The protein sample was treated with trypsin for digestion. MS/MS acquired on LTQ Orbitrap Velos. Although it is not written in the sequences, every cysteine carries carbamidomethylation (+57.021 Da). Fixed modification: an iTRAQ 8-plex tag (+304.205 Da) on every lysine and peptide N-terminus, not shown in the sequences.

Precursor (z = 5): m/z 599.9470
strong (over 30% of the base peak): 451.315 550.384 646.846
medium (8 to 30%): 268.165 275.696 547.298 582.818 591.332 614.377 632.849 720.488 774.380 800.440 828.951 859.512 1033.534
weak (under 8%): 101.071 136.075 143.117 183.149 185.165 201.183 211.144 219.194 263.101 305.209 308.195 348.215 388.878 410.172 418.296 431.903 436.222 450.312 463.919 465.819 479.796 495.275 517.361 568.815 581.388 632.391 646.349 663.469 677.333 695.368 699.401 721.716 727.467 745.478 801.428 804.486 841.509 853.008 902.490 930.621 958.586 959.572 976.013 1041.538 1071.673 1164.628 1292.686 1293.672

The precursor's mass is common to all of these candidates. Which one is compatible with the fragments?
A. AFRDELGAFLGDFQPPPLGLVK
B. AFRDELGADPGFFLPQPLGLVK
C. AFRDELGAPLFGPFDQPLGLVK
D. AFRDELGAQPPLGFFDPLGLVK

Candidate D. Count of matched b and y ions: 11 for A, 11 for B, 11 for C and 18 for D.

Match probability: 99%
Fragment annotation: 646.846 is b(9)^2; 451.315 is y(1); 550.384 is y(2); 720.488 is y(4); 1033.534 is b(16)^2; 582.818 is b(8)^2; 828.951 is b(13)^2; 547.298 is b(7)^2; 800.440 is b(12)^2; 275.696 is y(2)^2; 268.165 is int(PLG); 902.490 is b(14)^2; 305.209 is tag ion; 1292.686 is b(9); 976.013 is b(15)^2; 663.469 is y(3); 101.071 is imm(Q); 465.819 is y(6)^2; 183.149 is int(PL-CO); 695.368 is b(10)^2; 930.621 is y(6); 1164.628 is b(8); 263.101 is int(FD); 308.195 is int(PPL); 211.144 is int(PL); 410.172 is int(FFD)